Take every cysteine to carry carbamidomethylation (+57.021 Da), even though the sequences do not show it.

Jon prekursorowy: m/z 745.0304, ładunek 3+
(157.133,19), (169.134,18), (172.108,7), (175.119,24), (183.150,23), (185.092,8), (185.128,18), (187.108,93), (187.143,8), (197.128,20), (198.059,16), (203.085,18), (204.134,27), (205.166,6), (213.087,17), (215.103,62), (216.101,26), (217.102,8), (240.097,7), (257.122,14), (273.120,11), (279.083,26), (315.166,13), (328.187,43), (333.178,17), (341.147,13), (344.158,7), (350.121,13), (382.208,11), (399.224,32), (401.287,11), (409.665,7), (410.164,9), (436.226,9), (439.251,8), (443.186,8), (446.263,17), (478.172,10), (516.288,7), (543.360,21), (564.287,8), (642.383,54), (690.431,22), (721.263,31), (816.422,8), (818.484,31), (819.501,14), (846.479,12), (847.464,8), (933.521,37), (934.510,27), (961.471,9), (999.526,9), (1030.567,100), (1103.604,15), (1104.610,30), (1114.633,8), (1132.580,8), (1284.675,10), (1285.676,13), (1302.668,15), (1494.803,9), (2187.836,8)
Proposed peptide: M[+15.9949]MAQGADPIGNTPDQFAALIR
Chance of being right: 0.55
Other possibilities: MM[+15.9949]AQGADPIGNTPDQFAALIR, 0.45
The fragments leave the site open.
Protein: Extra-cytoplasmic Solute Receptor protein (bug, Q1LIK9)
Position in protein: 295-315
Species: Cupriavidus metallidurans
Neutral mass: 2232.069 Da
Interpreted peaks (top candidate): 1030.567 is y9, 933.521 is y8, 818.484 is y7, 721.263 is b7, 279.083 is b2, 175.119 is y1, 690.431 is y6, 543.360 is y5, 1302.668 is y12, 257.122 is int(AQG), 341.147 is int(PDQ), 350.121 is b3, 1285.676 is y12-H2O+i, 382.208 is int(PIGN), 273.120 is int(GNT), 401.287 is y3, 478.172 is b4, 1284.675 is y12-H2O, 1494.803 is y14-H2O

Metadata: Species: Cupriavidus metallidurans CH34. Conditions of this sample: medium: Tris-buffered mineral salt medium with sodium gluconate. Proteolysis was carried out with trypsin. The fragmentation method was HCD, and the measurements were made on Orbitrap Exploris 480.